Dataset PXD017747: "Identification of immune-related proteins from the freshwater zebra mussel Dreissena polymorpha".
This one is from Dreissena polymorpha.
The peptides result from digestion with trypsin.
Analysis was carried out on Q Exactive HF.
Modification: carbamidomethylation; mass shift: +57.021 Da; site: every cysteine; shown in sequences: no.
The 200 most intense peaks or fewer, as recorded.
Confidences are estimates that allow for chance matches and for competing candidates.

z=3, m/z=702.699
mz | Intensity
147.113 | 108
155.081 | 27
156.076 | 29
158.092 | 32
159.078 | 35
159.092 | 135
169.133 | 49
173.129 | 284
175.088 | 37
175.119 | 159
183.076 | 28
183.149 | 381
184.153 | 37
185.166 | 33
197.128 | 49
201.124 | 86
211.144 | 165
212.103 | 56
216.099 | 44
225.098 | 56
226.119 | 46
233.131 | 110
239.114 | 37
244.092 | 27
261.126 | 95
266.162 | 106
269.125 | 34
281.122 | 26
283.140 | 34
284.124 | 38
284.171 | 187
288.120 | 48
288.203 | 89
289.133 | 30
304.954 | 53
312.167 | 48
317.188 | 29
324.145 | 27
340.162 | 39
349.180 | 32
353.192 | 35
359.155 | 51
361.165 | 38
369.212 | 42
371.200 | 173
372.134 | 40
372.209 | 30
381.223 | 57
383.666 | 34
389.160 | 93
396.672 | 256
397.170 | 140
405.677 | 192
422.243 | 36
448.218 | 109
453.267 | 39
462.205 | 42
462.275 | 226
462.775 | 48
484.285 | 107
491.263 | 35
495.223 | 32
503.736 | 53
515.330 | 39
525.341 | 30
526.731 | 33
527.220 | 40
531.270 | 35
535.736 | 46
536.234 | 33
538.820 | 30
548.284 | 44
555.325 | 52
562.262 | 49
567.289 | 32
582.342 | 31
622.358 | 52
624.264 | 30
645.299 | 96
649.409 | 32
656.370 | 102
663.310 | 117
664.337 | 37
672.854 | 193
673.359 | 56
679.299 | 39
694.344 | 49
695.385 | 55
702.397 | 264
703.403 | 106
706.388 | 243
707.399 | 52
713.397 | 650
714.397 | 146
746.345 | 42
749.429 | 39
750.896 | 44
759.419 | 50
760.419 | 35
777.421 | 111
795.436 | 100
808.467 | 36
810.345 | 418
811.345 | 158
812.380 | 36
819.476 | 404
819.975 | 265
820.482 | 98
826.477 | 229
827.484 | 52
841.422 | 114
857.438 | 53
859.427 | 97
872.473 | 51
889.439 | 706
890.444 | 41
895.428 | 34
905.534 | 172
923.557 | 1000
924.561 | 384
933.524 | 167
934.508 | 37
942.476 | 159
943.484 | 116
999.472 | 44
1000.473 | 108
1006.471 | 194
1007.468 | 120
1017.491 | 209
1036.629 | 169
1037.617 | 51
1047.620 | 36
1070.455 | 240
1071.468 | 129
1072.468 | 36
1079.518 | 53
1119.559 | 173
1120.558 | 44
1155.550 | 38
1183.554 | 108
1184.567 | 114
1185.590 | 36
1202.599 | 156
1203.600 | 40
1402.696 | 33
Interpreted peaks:
- 147.113: y1 +K
- 284.171: y2 +H
- 371.200: y3 +S
- 484.285: y4 +L
- 555.325: y5 +A
- 656.370: y6 +T
- 713.397: y7 +G
- 826.477: y8 +L
- 462.275: y9^2 +P
- 448.218: b4
- 562.262: b5 +N
- 663.310: b6 +T
- 810.345: b7 +M[Oxidation]
- 405.677: b7^2
- 1070.455: b9 +LM[Oxidation]
- 535.736: b9^2
- 1183.554: b10 +L
- 266.162: y2-H2O
- 353.192: y3-H2O
- 695.385: y7-H2O
- 808.467: y8-H2O
- 453.267: y9-H2O^2
- 283.140: b3-H2O
- 284.124: b3-NH3
- 216.099: b4-NH3^2
- 645.299: b6-H2O
- 746.345: b7-CH4SO
- 396.672: b7-H2O^2
- 1006.471: b9-CH4SO
- 526.731: b9-H2O^2
- 527.220: b9-NH3^2
- 859.427: b16-H2O^2
- 1155.550: a10
- 369.212: PLGT internal
- 397.170: b7-H2O^2 iso1
- 462.775: y9^2 iso1
- 536.234: b9^2 iso1
- 714.397: y7 iso1
- 811.345: b7 iso1
- 827.484: y8 iso1
- 1007.468: b9-CH4SO iso1
- 1071.468: b9 iso1
- 1072.468: b9 iso2
- 1184.567: b10 iso1
Top candidate: KGDFNTM[Oxidation]LM[Oxidation]LPLGTALSHK
P(correct): 99%
Could also be: none found
Formula: C92H152N24O28S2; Calculated mass: 2105.0649 Da; Protein: Vitellogenin domain-containing protein (DPMN_192633, A0A9D4BFA6); Precursor neutral mass: 2105.075 Da
Likely co-fragmented peptide: ATDALNLPVTYAR (2+, m/z 702.88): y1 175.119, b3 288.120, b4 359.155, y6 706.388, y7 819.476